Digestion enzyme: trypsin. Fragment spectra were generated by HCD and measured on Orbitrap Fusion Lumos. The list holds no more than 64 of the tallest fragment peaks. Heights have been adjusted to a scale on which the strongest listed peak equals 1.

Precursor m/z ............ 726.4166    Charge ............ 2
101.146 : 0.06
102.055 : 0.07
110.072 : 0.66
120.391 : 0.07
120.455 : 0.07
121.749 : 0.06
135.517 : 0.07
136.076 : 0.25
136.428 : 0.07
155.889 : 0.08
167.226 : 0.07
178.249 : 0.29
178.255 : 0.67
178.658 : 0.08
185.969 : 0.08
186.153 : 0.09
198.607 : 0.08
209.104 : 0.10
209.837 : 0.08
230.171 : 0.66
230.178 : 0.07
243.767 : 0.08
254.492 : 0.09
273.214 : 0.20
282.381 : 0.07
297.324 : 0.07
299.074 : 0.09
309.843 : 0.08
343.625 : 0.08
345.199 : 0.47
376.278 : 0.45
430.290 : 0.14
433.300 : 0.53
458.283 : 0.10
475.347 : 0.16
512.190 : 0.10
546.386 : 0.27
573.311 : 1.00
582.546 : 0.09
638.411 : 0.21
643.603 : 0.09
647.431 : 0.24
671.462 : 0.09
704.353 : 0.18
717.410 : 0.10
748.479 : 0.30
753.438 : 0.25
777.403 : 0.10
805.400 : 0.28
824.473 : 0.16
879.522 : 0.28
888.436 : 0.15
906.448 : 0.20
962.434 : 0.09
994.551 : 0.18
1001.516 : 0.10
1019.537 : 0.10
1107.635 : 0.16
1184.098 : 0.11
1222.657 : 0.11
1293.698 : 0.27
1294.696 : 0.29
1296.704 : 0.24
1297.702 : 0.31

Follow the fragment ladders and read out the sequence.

The precursor, m/z 726.4166 with charge state 2+, has neutral mass 1450.819 Da.

Starting from water plus a proton (19.018), the y series reads from the C-terminus:
y1 376.278: +357.260 = K(+229.16)
y2 433.300: +57.022 = G
y3 546.386: +113.086 = L/I
y4 647.431: +101.045 = T
y5 748.479: +101.048 = T
y6 879.522: +131.043 = M
y7 994.551: +115.029 = D
y8 1107.635: +113.084 = L/I
The last y ion falls 344.19 short of MH+, which corresponds to D with the terminal +229.16

Starting from a proton (1.007), the b series reads from the N-terminus:
b1 345.199: +344.192 = D with the terminal +229.16
b2 458.283: +113.084 = L/I
b3 573.311: +115.028 = D
b4 704.353: +131.042 = M
b5 805.400: +101.047 = T
b6 906.448: +101.048 = T
b7 1019.537: +113.089 = L/I
Delta mass, final b ion to full peptide (MH+ minus water): 414.28 = a gap that fits G + K(+229.16) (order open)

The peptide comes out as [+229.1629]-DIDMTTLGK[+229.1629], calculated mass 1450.811 Da. Caveat: nothing in these steps tells L from I.

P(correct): 99%
Peak labels: 230.17 [cleaved tag]; 345.20 [b1]; 376.28 [y1]; 430.29 [a2]; 433.30 [y2]; 458.28 [b2]; 546.39 [y3]; 573.31 [b3]; 647.43 [y4]; 704.35 [b4]; 717.41 [precursor-H2O 2+]; 748.48 [y5]; 777.40 [a5]; 805.40 [b5]; 879.52 [y6]; 888.44 [b6-H2O]; 906.45 [b6]; 994.55 [y7]; 1001.52 [b7-H2O]; 1019.54 [b7]; 1107.64 [y8]